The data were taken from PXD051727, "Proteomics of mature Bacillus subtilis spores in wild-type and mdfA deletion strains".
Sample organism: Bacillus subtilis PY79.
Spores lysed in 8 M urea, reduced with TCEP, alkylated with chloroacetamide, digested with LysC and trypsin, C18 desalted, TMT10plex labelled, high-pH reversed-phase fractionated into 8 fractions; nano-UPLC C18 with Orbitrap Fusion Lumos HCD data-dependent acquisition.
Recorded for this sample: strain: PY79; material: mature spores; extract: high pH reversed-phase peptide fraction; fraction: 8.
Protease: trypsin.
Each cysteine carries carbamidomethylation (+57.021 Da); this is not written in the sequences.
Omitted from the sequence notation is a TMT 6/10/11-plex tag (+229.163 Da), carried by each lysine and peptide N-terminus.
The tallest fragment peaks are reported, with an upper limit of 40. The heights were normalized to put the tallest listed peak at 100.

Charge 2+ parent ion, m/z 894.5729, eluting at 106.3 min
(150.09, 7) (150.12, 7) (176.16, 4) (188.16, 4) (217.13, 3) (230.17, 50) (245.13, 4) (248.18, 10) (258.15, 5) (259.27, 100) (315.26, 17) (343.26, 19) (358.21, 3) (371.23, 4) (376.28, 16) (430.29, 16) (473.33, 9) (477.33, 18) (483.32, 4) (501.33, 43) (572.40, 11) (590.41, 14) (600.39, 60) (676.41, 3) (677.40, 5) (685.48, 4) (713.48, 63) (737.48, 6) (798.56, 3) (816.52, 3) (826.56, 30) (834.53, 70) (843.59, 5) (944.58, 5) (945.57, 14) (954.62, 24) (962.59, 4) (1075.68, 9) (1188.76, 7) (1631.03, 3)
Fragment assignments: internal-PF-28 217.13; intact tag 230.17; internal-PF 245.13; internal-SAV 258.15; a1 315.26; b1 343.26; internal-PFL 358.21; internal-SAVL 371.23; y1 376.28; b2 430.29; a3 473.33; y2 477.33; b3-18 483.32; b3 501.33; y3-18 572.40; y3 590.41; b4 600.39; a5 685.48; b5 713.48; y4 737.48; a6 798.56; y5-18 816.52; b6 826.56; y5 834.53; y6-18 944.58; y6-17 945.57; b7 954.62; y6 962.59; y7 1075.68; y8 1188.76
Candidates, best first: {"ISAVLLQPFLTK": "99%"}
Chemical formula: C80[13C]8H148N16[15N]2O20
Precursor error: -0.8 ppm
Backbone bonds with an ion: 11 of 11
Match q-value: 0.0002